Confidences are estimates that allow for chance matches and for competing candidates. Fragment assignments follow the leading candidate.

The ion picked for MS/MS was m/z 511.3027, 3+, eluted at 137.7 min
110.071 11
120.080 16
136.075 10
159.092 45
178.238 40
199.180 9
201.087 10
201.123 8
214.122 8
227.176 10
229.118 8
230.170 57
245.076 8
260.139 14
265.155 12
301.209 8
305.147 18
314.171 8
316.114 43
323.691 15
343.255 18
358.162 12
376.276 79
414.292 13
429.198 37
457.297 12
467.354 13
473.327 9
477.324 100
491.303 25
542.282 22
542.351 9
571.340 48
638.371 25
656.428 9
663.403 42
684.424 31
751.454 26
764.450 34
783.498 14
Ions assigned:
imm. W 159.092
internal IL-CO 199.180
internal EA 201.087
a2+ 201.123
internal IL 227.176
b2+ 229.118
tag ion 230.170
internal DE 245.076
internal EAI 314.171
internal DEA 316.114
y3-NH3++ 323.691
b3+ 358.162
y1+ 376.276
b4+ 429.198
y2+ 477.324
b5+ 542.282
y3+ 663.403
y4+ 764.450
Best hit: IDEAILITWTK(tmt)
Chance of being right: 0.99
Competing matches: none close
Modified residues: a TMT 6/10/11-plex tag on K11; Elemental formula: C69[13C]4H119N14[15N]O20; Theoretical neutral mass: 1530.8860 Da; Mass error: +0.2 ppm; Explained intensity: 58%; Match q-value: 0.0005; Protein match: hexokinase (HK1, A0ABI7Y7U3); Location: 302-312; Observed mass: 1530.886 Da

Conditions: Taxon: Felis catus. Sample conditions: material: kidney medulla. Enzymatic digestion was performed using trypsin. Note that the instrument was Orbitrap Fusion Lumos.